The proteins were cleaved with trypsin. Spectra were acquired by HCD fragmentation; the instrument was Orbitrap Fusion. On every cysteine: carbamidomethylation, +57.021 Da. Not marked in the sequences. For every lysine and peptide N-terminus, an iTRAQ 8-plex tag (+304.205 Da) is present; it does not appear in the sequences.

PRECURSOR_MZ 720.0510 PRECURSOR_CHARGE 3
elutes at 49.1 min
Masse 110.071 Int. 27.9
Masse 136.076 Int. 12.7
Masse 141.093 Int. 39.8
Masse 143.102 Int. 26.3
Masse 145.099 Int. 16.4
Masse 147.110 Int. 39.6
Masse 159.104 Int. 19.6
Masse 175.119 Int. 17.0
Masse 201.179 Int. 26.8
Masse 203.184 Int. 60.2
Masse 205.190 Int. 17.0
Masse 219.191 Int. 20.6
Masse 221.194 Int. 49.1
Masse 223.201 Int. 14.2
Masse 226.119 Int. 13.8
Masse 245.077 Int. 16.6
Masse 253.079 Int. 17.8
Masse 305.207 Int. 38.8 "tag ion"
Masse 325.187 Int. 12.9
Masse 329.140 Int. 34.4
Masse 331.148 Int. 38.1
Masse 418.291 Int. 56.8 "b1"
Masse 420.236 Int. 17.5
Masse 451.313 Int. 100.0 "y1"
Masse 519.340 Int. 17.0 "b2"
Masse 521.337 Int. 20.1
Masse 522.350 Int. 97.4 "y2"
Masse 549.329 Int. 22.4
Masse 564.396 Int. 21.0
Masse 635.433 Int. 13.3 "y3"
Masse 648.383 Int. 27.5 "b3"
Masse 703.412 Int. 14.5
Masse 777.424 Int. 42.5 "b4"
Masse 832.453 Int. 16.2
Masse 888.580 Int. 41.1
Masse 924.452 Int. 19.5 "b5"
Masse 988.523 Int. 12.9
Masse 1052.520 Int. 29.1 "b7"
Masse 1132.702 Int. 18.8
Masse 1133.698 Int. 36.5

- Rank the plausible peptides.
  LTEEM[Oxidation]AGLDENIAK (confident, 99%)

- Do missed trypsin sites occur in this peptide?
  The peptide contains none.